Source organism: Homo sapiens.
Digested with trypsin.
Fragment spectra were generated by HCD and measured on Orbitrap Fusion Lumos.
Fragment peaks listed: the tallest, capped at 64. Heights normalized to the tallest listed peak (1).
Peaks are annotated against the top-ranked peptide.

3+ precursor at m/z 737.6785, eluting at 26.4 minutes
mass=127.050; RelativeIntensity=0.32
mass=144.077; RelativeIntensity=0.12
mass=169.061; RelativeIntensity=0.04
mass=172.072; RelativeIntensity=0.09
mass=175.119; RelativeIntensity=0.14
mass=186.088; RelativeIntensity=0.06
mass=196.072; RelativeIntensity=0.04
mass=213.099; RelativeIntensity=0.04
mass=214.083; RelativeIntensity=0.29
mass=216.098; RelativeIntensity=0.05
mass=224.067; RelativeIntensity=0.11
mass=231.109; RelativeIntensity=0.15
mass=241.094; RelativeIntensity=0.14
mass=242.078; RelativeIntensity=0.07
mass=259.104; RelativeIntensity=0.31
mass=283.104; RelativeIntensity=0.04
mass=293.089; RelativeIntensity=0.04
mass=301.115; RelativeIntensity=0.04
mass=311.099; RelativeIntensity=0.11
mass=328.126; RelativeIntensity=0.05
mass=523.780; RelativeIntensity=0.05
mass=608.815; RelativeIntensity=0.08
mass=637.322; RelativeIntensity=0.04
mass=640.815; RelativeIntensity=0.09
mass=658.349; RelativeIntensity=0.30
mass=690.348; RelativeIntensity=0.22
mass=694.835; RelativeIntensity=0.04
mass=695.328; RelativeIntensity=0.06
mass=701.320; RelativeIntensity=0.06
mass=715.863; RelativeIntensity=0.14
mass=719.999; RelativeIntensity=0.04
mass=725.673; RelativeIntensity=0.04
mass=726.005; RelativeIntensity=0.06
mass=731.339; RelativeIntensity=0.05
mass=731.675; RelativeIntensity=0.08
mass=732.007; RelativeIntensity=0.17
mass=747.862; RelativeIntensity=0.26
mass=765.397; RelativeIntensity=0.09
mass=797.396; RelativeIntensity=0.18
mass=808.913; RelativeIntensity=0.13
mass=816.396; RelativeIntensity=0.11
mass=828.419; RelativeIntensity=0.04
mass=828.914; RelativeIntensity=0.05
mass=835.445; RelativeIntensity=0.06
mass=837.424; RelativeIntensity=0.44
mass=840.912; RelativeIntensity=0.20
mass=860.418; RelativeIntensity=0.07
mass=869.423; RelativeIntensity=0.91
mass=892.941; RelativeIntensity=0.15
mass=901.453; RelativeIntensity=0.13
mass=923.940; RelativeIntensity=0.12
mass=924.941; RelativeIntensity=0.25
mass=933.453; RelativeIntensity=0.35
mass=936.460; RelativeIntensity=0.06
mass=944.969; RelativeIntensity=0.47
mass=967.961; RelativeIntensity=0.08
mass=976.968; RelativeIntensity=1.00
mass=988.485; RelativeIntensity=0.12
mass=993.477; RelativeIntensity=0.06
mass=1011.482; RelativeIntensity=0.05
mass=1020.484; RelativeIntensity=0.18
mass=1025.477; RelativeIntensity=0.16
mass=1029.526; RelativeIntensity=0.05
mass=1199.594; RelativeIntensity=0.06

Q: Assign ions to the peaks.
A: 175.119 [y1] | 523.780 [y9(2+)] | 640.815 [y11(2+)] | 690.348 [y12(2+)] | 747.862 [y13(2+)] | 797.396 [y14(2+)] | 840.912 [y15(2+)] | 869.423 [y16(2+)] | 933.453 [y17(2+)] | 976.968 [y18(2+)] | 1020.484 [y19(2+)] | 172.072 [b1] | 259.104 [b2] | 835.445 [y7-NH3] | 1029.526 [y9-NH3] | 608.815 [y11-CH4SO(2+)] | 658.349 [y12-CH4SO(2+)] | 715.863 [y13-CH4SO(2+)] | 765.397 [y14-CH4SO(2+)] | 808.913 [y15-CH4SO(2+)] | 837.424 [y16-CH4SO(2+)] | 860.418 [y16-H2O(2+)] | 901.453 [y17-CH4SO(2+)] | 924.941 [y17-NH3(2+)] | 944.969 [y18-CH4SO(2+)] | 967.961 [y18-H2O(2+)] | 988.485 [y19-CH4SO(2+)] | 1011.482 [y19-H2O(2+)] | 241.094 [b2-H2O] | 242.078 [b2-NH3] | 328.126 [b3-H2O] | 144.077 [a1] | 231.109 [a2] | 731.675 [prec-H2O(3+)] | 732.007 [prec-NH3(3+)] | 186.088 [internal QG] | 216.098 [internal SQ]

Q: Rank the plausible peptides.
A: [Carbamidomethyl]-NSSQGSVDVSM[Oxidation]GHSSFISRR, very likely